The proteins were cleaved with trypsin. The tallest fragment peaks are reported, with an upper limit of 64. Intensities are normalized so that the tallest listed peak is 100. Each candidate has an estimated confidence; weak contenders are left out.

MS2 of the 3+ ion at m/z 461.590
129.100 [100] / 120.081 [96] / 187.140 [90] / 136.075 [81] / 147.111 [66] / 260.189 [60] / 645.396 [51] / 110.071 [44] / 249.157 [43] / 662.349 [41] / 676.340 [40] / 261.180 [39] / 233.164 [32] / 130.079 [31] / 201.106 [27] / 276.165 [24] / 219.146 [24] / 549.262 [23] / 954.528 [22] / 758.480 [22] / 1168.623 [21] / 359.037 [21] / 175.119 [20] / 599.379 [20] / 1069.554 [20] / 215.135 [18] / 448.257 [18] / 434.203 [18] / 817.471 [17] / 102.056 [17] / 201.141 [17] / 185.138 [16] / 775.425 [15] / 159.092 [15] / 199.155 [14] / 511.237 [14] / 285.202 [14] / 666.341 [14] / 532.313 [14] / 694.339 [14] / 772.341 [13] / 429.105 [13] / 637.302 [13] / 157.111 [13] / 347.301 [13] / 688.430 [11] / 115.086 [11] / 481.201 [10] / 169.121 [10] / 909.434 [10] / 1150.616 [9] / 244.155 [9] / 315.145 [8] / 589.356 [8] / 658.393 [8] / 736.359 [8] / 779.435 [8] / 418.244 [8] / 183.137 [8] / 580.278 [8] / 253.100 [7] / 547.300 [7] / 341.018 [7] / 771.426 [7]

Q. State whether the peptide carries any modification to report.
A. No, none.

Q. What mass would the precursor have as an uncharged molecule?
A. 1381.748 Da, which is the difference m/z − 1.00728 multiplied by 3.

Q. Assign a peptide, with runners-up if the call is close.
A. TLVDHEVTVELK
Est. probability: 99%
Competing matches: -

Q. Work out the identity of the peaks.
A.
102.056,E immonium
110.071,H immonium
147.111,y1
215.135,b2
589.356,y5
688.430,y6
817.471,y7
954.528,y8
1069.554,y9
1150.616,y10-H2O
1168.623,y10

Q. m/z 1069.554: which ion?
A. Peak m/z 1069.554 -> y9: the last 9 residues (DHEVTVELK), charge 1+.

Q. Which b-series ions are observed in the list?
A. b2.

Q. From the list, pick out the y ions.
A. y1, y5, y6, y7, y8, y9 and y10.

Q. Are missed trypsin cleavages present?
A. Count: 0.